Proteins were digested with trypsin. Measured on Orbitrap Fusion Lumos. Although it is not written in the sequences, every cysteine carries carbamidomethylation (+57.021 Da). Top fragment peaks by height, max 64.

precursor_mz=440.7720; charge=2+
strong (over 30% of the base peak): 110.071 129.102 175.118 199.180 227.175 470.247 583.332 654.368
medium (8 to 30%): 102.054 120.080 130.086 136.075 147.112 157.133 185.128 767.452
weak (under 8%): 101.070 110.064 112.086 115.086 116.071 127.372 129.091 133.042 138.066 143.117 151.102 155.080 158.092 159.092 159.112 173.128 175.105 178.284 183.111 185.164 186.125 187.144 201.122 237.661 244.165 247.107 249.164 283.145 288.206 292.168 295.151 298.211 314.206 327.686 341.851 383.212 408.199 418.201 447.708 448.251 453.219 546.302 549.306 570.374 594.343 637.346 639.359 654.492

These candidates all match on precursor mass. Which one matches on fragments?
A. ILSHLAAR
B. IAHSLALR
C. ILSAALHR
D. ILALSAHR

Chosen: D (ILALSAHR). Matched ions (b and y): 6 for A, 4 for B, 6 for C and 10 for D.

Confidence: high, 98%
Assignments: 110.071 (H immonium) | 112.086 (R-NH3 immonium) | 157.133 (internal LA-CO) | 158.092 (y1-NH3) | 173.128 (internal LS-CO) | 175.118 (y1) | 183.111 (internal LS-H2O) | 185.128 (internal LA) | 199.180 (a2) | 201.122 (internal LS) | 227.175 (b2) | 292.168 (y5^2) | 295.151 (y2-NH3) | 298.211 (b3) | 327.686 (y6^2) | 383.212 (y3) | 453.219 (y4-NH3) | 470.247 (y4) | 583.332 (y5) | 637.346 (y6-NH3) | 654.368 (y6) | 767.452 (y7)